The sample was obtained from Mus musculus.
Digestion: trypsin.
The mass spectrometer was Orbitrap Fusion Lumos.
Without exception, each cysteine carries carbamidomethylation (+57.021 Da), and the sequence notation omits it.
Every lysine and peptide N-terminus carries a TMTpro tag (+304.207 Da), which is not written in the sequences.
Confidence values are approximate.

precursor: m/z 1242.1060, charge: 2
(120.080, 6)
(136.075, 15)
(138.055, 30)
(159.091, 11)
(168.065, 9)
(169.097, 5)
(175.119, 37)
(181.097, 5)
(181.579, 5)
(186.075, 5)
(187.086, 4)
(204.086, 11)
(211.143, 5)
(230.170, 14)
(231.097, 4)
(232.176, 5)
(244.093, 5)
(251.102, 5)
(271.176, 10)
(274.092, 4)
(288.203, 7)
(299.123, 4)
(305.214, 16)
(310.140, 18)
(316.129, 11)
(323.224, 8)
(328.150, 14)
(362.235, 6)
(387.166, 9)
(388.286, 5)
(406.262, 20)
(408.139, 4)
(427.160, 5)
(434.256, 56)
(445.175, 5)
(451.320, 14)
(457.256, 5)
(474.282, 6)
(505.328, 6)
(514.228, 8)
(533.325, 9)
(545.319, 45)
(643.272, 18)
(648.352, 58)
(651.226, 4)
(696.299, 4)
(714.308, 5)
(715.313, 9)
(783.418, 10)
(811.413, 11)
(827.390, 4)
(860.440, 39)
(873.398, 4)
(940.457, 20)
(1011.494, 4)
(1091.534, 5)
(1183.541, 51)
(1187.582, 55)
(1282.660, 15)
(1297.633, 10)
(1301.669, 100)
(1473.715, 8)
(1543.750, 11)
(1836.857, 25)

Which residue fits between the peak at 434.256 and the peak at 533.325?
The interval measures 99.069 and matches valine (V), residue mass 99.068.

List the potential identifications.
EVDYEAGDIPTEWEAWIR (confidence 0.99)

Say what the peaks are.
immonium Y	136.075
immonium W	159.091
y1	175.119
IP internal	211.143
TE internal	231.097
AGD internal	244.093
y2-NH3	271.176
y2	288.203
intact tag	305.214
PTE-H2O internal	310.140
EW internal	316.129
PTE internal	328.150
WEA internal	387.166
a1	406.262
DYE internal	408.139
EWE-H2O internal	427.160
b1	434.256
EWE internal	445.175
y3-NH3	457.256
y3	474.282
a2	505.328
PTEW internal	514.228
b2	533.325
y4	545.319
PTEWE internal	643.272
b3	648.352
PTEWEA internal	714.308
a4	783.418
b4	811.413
y6	860.440
b5	940.457
b6	1011.494
b8	1183.541
y9	1187.582
y10-H2O	1282.660
y13	1543.750

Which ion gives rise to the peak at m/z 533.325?
m/z 533.325 is labelled b2, which refers to the first 2 residues (EV), charge 1+.

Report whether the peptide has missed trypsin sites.
None were missed.

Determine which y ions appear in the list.
y1, y2, y3, y4, y6, y9 and y13.